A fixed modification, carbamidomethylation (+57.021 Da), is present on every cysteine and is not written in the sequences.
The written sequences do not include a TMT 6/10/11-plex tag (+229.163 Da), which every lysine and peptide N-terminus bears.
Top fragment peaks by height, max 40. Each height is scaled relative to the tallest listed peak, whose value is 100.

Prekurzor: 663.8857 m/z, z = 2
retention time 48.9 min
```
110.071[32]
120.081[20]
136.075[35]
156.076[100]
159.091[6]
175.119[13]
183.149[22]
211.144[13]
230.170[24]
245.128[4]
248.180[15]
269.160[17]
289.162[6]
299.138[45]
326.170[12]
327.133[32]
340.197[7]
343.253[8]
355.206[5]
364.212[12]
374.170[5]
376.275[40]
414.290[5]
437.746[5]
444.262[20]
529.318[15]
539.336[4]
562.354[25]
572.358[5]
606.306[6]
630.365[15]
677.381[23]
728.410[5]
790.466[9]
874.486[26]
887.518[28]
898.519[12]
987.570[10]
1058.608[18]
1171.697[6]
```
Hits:
1) LADTPFIALH, very strong
Mods: only the fixed ones
Mass error: +1.7 ppm
Explained intensity: 43%
Bond coverage: 8 of 9
Termini: one end was not made by the enzyme
Order not shown by the fragments: P5-F6
What each peak is:
156.076,y1
269.160,y2
340.197,y3
343.253,b1
414.290,b2
529.318,b3
630.365,b4
874.486,b6
987.570,b7
1058.608,b8
1171.697,b9
110.071,Imm-H
120.081,Imm-F
230.170,intact tag

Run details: The sample was obtained from Oceanidesulfovibrio marinus. Conditions of this sample: run type: fraction series; strain: CS1; material: cells. Peptides were generated by digestion with trypsin. Instrument: Q Exactive Plus (fragmentation by HCD).